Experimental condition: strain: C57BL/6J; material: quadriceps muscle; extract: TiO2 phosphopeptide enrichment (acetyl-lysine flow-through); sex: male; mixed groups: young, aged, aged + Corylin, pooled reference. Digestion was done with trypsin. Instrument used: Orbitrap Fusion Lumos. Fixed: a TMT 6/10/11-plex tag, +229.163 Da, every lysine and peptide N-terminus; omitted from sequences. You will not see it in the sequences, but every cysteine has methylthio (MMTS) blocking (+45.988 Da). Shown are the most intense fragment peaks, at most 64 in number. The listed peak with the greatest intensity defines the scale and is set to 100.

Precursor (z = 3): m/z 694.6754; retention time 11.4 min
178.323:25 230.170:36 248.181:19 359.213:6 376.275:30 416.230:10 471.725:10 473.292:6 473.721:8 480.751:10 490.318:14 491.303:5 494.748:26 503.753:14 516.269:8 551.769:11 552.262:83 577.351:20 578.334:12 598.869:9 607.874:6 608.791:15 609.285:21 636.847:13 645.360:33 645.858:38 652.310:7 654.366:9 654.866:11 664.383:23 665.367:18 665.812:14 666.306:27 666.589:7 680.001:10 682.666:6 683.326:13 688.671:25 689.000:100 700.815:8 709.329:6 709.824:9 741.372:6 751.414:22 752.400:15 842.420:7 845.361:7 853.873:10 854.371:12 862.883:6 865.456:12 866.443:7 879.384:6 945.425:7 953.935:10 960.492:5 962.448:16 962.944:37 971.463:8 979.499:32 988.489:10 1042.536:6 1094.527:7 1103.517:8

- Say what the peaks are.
  376.275 = y1+; 490.318 = y2+; 577.351 = y3+; 664.383 = y4+; 751.414 = y5+; 865.456 = y6+; 979.499 = y7+; 1094.527 = y8+; 359.213 = b1+; 988.489 = b6+; 494.748 = b6++; 1103.517 = b7+; 552.262 = b7++; 609.285 = b8++; 666.306 = b9++; 709.824 = b10++; 853.873 = b13++; 473.292 = y2-NH3+; 741.372 = b4-NH3+; 842.420 = b5-NH3+; 971.463 = b6-NH3+; 700.815 = b10-H2O++; 845.361 = b13-NH3++; 960.492 = a6+; 688.671 = precursor-H2O+++; 689.000 = precursor-NH3+++; 230.170 = whole tag; 854.371 = b13++ isotope

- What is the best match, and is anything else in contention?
  ERENTEN(+0.98)NNSSSNK, probability 0.90

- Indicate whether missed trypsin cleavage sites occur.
  1: after R2.